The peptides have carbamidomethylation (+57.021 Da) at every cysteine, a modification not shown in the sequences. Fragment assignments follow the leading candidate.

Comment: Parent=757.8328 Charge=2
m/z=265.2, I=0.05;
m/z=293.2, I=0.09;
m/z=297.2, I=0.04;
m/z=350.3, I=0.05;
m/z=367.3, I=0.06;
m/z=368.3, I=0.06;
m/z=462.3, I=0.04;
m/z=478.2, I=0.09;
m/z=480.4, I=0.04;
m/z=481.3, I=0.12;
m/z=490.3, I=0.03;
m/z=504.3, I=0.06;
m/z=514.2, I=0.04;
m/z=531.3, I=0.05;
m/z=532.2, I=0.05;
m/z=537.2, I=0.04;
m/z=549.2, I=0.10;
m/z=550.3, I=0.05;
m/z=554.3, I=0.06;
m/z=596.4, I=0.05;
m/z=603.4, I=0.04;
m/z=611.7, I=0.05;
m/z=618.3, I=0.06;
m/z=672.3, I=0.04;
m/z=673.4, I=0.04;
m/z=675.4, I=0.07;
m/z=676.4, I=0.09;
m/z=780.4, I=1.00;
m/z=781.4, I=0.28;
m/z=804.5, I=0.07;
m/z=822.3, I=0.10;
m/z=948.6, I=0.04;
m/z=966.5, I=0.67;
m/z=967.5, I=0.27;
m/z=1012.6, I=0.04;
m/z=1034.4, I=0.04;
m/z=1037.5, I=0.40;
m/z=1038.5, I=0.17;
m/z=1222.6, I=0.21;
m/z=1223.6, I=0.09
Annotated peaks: a2 at 265.2, b2 at 293.2, y3 at 367.3, b4 at 478.2, y4 at 481.3, b5-H2O at 531.3, b5 at 549.2, y5 at 596.4, y6-H2O at 675.4, y12++ or y6-NH3 at 676.4, y7 at 780.4, y7 13C at 781.4, b7-H2O at 804.5, b7 at 822.3, y8-H2O at 948.6, y8 at 966.5, y8 13C at 967.5, b9 at 1034.4, y9 at 1037.5, y9 13C at 1038.5, y11 at 1222.6, y11 13C at 1223.6
Peptide: YEGQAWSPDNYGK
ID confidence: firm, 99%
Competing matches: none close
Modified residues: none | Calculated mass: 1513.6474 Da | Explained intensity: 83% | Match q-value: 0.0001

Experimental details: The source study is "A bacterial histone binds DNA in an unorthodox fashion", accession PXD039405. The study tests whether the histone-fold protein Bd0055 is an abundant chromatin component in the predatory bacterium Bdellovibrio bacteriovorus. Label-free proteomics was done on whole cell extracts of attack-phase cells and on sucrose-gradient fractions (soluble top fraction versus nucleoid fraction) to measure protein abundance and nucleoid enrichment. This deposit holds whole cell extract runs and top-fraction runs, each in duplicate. Experimental condition: organism: Bdellovibrio bacteriovorus; material: cells; extract: sucrose gradient top fraction (soluble cytosolic proteins); method: LTQ Orbitrap Velos, CID, 120 min stepped gradient. Protein digestion was performed with trypsin. MS/MS fragmentation: CID. Fragment tolerance: 0.5 m/z.